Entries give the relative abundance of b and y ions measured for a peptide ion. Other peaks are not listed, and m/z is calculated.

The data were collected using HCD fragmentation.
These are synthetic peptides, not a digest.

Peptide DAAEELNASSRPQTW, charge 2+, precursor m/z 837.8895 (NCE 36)
(187.071, 94) (b2)
(205.097, 15) (y1)
(258.108, 64) (b3)
(306.145, 19) (y2)
(387.151, 39) (b4)
(434.203, 2) (y3)
(516.194, 21) (b5)
(531.256, 31) (y4)
(629.278, 3) (b6)
(687.357, 15) (y5)
(743.321, 1) (b7)
(774.389, 35) (y6)
(814.358, 6) (b8)
(861.421, 77) (y7)
(932.458, 60) (y8)
(1046.501, 100) (y9)
(1144.523, 11) (b11)
(1159.585, 49) (y10)
(1288.628, 24) (y11)
(1369.634, 1) (b13)
(1417.671, 5) (y12)

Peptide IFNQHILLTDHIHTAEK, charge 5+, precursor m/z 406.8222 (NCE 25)
(147.113, 37) (y1)
(224.624, 3) (y4^2)
(261.160, 17) (b2)
(276.155, 5) (y2)
(293.153, 6) (y5^2)
(320.664, 11) (b5^2)
(347.193, 14) (y3)
(349.695, 12) (y6^2)
(351.177, 5) (y9^3)
(377.206, 5) (b6^2)
(418.225, 49) (y7^2)
(448.240, 21) (y4)
(475.738, 59) (y8^2)
(509.947, 31) (y13^3)
(526.262, 88) (y9^2)
(552.634, 18) (y14^3)
(582.804, 93) (y10^2)
(585.299, 92) (y5)
(590.648, 100) (y15^3)
(639.346, 61) (y11^2)
(640.320, 25) (b5)
(695.888, 24) (y12^2)
(698.383, 22) (y6)
(753.404, 6) (b6)
(764.418, 29) (y13^2)
(1051.517, 5) (y9)

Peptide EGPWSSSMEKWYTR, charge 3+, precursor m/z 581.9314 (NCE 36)
(175.119, 26) (y1)
(187.071, 5) (b2)
(276.167, 13) (y2)
(377.206, 6) (y5^2)
(439.230, 50) (y3)
(441.727, 3) (y6^2)
(507.247, 13) (y7^2)
(550.763, 30) (y8^2)
(594.279, 43) (y9^2)
(625.309, 100) (y4)
(637.795, 83) (y10^2)
(730.835, 21) (y11^2)
(753.404, 52) (y5)
(882.447, 49) (y6)
(1013.487, 23) (y7)
(1100.519, 20) (y8)
(1187.551, 12) (y9)
(1274.583, 16) (y10)
(1460.663, 2) (y11)

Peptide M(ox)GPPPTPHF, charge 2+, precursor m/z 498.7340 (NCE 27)
(166.086, 43) (y1)
(205.064, 26) (b2)
(302.117, 21) (b3)
(303.145, 3) (y2)
(348.179, 12) (y6^2)
(396.706, 100) (y7^2)
(399.170, 3) (b4)
(400.198, 18) (y3)
(501.246, 3) (y4)
(597.270, 3) (b6)
(598.298, 21) (y5)
(695.351, 63) (y6)
(792.404, 42) (y7)
(849.425, 20) (y8)

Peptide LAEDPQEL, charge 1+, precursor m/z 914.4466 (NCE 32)
(132.102, 6) (y1)
(185.128, 16) (b2)
(261.145, 1) (y2)
(314.171, 5) (b3)
(389.203, 8) (y3)
(429.198, 21) (b4)
(486.256, 100) (y4)
(526.251, 6) (b5)
(601.283, 9) (y5)
(654.309, 12) (b6)
(783.352, 15) (b7)

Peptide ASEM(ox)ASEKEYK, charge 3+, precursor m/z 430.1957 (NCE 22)
(147.113, 3) (y1)
(159.076, 15) (b2)
(310.176, 11) (y2)
(427.716, 3) (y7^2)
(501.234, 15) (y8^2)
(565.755, 63) (y9^2)
(567.314, 2) (y4)
(609.271, 100) (y10^2)
(854.425, 3) (y7)

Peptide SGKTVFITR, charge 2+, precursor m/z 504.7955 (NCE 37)
(145.061, 3) (b2)
(175.119, 26) (y1)
(273.156, 7) (b3)
(276.167, 12) (y2)
(374.203, 12) (b4)
(389.251, 10) (y3)
(432.769, 3) (y7^2)
(461.279, 3) (y8^2)
(473.272, 2) (b5)
(536.319, 47) (y4)
(635.388, 55) (y5)
(736.435, 100) (y6)
(864.530, 5) (y7)
(921.552, 2) (y8)

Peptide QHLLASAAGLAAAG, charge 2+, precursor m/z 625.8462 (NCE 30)
(147.076, 17) (y2)
(218.114, 11) (y3)
(266.125, 5) (b2)
(289.151, 6) (y4)
(361.203, 4) (b7^2)
(379.209, 6) (b3)
(396.722, 11) (b8^2)
(402.235, 2) (y5)
(425.233, 57) (b9^2)
(459.256, 5) (y6)
(481.775, 88) (b10^2)
(492.293, 4) (b4)
(517.293, 62) (b11^2)
(552.812, 9) (b12^2)
(563.330, 7) (b5)
(650.362, 4) (b6)
(721.399, 8) (b7)
(792.436, 10) (b8)
(849.458, 100) (b9)
(962.542, 19) (b10)
(1033.579, 12) (b11)
(1104.616, 3) (b12)

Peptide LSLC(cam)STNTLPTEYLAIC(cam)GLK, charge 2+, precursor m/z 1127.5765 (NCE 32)
(147.113, 1) (y1)
(201.123, 4) (b2)
(260.197, 2) (y2)
(317.218, 4) (y3)
(474.238, 6) (b4)
(477.249, 22) (y4)
(590.333, 15) (y5)
(632.834, 2) (y11^2)
(661.370, 16) (y6)
(774.454, 8) (y7)
(877.408, 4) (b8)
(937.518, 9) (y8)
(1066.560, 6) (y9)
(1167.608, 4) (y10)
(1264.661, 100) (y11)
(1377.745, 16) (y12)
(1478.792, 10) (y13)
(1592.835, 10) (y14)
(1693.883, 5) (y15)
(1780.915, 6) (y16)

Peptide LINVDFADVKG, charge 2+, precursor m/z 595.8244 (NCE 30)
(204.134, 21) (y2)
(227.175, 48) (b2)
(303.203, 20) (y3)
(341.218, 37) (b3)
(418.230, 10) (y4)
(440.287, 4) (b4)
(489.267, 10) (y5)
(539.282, 4) (y10^2)
(555.314, 3) (b5)
(636.335, 18) (y6)
(751.362, 43) (y7)
(850.430, 21) (y8)
(888.446, 1) (b8)
(964.473, 100) (y9)
(1077.557, 7) (y10)